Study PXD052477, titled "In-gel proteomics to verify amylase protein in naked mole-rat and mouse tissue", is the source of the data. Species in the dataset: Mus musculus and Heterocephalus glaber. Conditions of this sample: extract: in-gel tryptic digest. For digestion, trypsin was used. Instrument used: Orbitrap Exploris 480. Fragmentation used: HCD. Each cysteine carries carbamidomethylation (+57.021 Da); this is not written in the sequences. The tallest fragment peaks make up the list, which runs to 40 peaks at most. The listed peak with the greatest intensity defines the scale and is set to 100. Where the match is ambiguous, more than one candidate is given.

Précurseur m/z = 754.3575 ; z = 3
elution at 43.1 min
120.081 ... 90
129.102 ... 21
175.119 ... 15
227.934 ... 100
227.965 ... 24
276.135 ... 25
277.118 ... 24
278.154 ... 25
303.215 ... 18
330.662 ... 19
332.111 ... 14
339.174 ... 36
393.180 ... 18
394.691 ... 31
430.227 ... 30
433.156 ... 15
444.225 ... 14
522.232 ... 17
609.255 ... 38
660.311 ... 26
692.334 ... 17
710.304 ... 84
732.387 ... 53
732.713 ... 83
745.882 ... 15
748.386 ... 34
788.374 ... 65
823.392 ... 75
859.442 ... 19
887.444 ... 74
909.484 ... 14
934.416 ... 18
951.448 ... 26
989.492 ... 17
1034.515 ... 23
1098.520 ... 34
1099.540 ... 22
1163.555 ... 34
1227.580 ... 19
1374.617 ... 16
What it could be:
1. IRENM(ox)QVFEFQLTSEDMK (prob. 99%)
Modifications: oxidation on M5 | Matched intensity: 62% | Precursor neutral mass: 2260.051 Da
Peak assignments: 120.081 imm(F), 129.102 y1-H2O, 276.135 internal FQ, 277.118 internal FE, 278.154 y2, 330.662 b5++, 332.111 internal SED, 393.180 y3, 394.691 b6++, 433.156 internal TSED, 444.225 b7++, 522.232 y4, 609.255 y5, 660.311 b5, 710.304 y6, 788.374 b6, 823.392 y7, 887.444 b7, 934.416 y8-NH3, 951.448 y8, 1034.515 b8, 1098.520 y9, 1163.555 b9, 1374.617 y11